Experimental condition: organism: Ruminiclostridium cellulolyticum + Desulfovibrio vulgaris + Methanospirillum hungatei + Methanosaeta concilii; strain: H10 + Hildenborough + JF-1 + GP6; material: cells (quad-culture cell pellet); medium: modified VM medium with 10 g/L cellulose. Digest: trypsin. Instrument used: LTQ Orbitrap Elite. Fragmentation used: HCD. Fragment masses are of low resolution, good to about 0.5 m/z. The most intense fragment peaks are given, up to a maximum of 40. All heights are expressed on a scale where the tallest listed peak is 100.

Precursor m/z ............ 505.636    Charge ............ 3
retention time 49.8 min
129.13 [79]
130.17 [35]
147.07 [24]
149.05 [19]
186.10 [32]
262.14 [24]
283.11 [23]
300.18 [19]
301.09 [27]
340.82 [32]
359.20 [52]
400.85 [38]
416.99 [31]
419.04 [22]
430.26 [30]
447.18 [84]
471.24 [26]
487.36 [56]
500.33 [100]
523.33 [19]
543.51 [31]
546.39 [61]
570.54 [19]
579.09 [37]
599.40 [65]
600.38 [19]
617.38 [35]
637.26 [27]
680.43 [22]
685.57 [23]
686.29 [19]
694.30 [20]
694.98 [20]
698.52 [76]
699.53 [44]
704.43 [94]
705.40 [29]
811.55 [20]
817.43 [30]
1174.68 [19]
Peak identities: 704.43 -> y7, 447.18 -> y4, 129.13 -> y1-18, 698.52 -> b6, 599.40 -> b5, 546.39 -> y5, 699.53 -> b6 isotope, 617.38 -> y6, 817.43 -> y8, 430.26 -> y4-17, 705.40 -> y7 isotope, 262.14 -> y2, 147.07 -> y1, 680.43 -> b6-18, 694.30 -> y13^2, 811.55 -> b7
ID: KPLFIVLSAVGQDK (confidence 99%)
Explained intensity: 50%
Cleavages seen: 9 of 13
Precursor neutral mass: 1513.886 Da
Stretches of unproven order: P2-I5, G11-Q12